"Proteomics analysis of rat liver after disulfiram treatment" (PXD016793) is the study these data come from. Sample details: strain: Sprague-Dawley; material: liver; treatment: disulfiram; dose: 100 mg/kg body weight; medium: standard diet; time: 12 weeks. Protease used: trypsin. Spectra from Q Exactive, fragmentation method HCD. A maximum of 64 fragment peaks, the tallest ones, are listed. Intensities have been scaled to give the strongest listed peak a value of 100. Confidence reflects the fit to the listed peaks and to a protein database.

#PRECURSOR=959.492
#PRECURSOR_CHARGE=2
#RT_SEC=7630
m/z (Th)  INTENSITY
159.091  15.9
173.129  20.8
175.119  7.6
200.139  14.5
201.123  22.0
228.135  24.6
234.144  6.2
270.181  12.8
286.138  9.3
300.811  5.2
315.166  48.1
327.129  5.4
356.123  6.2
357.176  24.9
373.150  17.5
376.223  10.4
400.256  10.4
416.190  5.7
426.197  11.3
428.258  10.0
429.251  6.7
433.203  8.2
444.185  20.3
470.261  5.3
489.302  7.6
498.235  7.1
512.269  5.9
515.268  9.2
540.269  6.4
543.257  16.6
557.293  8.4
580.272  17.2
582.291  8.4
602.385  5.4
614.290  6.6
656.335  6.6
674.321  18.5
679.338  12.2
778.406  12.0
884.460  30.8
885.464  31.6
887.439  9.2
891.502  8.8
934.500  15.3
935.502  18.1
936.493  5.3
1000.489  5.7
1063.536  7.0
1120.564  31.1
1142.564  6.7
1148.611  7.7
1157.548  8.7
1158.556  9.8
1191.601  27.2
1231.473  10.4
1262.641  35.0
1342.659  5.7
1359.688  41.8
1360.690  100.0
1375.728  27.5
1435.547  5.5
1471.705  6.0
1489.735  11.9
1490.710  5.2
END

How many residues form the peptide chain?
The peptide has 20 residues.

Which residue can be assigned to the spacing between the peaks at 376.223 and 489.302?
The two peaks differ by 113.079; this matches leucine or isoleucine (L/I), residue mass 113.084.

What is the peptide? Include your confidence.
1) WADAVIAAGGDGTMLLAASK - 99%

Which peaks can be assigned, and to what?
- y2, 234.144
- y4, 376.223
- y5, 489.302
- y6, 602.385
- y9, 891.502
- y11, 1063.536
- y12, 1120.564
- y13, 1191.601
- y14, 1262.641
- y15, 1375.728
- b3, 373.150
- b4, 444.185
- b5, 543.257
- b6, 656.335
- a4, 416.190
- int DAV, 286.138
- int ADAV, 357.176
- int MLLA, 429.251
- immonium W, 159.091

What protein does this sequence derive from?
NAD kinase 2, mitochondrial (Nadk2, Q1HCL7), residues 134 to 153.

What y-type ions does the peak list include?
y2, y4, y5, y6, y9, y11, y12, y13, y14 and y15.

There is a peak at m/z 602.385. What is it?
Peak m/z 602.385 -> y6: the last 6 residues (LLAASK), charge 1+.